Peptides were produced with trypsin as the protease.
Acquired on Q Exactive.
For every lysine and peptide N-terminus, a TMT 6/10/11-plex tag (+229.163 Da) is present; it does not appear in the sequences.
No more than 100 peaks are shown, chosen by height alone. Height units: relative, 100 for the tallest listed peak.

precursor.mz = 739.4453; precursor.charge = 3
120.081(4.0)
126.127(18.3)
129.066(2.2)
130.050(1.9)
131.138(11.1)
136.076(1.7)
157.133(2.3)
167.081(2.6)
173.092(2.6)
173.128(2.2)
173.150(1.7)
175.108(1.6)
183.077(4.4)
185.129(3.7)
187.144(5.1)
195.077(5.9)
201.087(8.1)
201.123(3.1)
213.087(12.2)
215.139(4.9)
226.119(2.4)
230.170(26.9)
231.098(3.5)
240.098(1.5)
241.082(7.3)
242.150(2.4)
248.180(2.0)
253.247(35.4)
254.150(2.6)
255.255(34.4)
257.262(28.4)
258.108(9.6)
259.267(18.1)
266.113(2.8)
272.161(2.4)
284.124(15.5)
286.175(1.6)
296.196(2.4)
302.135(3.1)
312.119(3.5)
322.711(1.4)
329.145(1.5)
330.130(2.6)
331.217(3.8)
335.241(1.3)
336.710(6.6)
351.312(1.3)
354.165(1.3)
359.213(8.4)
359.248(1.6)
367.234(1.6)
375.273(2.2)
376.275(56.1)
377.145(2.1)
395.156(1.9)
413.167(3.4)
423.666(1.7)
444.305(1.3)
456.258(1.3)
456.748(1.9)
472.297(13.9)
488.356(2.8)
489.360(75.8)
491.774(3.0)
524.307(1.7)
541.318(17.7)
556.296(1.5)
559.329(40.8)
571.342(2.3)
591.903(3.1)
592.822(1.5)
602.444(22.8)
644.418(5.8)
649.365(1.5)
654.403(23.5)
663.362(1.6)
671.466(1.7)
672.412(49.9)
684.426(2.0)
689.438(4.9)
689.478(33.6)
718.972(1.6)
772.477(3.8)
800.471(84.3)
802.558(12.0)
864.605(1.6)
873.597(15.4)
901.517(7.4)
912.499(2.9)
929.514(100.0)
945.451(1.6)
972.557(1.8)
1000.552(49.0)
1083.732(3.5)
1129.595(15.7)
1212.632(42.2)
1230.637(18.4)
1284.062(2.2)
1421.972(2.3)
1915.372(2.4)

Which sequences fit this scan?
ELSLQEAETIALSILK (0.99)

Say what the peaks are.
b6 (929.514), b5 (800.471), y2 (489.360), y1 (376.275), b4 (672.412), b7 (1000.552), b9-H2O (1212.632), b3 (559.329), y4 (689.478), cleaved tag (230.170), b4-H2O (654.403), y3 (602.444), b9 (1230.637), reporter (126.127), b3-H2O (541.318), b8 (1129.595), internal AET-H2O (284.124), y6 (873.597), b2 (472.297), internal ET-H2O (213.087), y5 (802.558), reporter (131.138), internal QE (258.108), b1 (359.213), internal EA (201.087), a6 (901.517), a4 (644.418), internal TI-CO (187.144), internal TI (215.139), internal EA-H2O (183.077), a1 (331.217), a5 (772.477), internal IA (185.129), internal EAE-H2O (312.119), internal ET (231.098), internal AET (302.135), internal LS (201.123), internal EA-CO (173.092), internal ALS-H2O (254.150), internal EAE (330.130), internal LQ (242.150), internal ALS (272.161), internal IA-CO (157.133), internal LS-CO (173.128), a7 (972.557), y4-H2O (671.466), internal TIA (286.175), y1-NH3 (359.248), internal QEA (329.145), internal QE-H2O (240.098), a2 (444.305)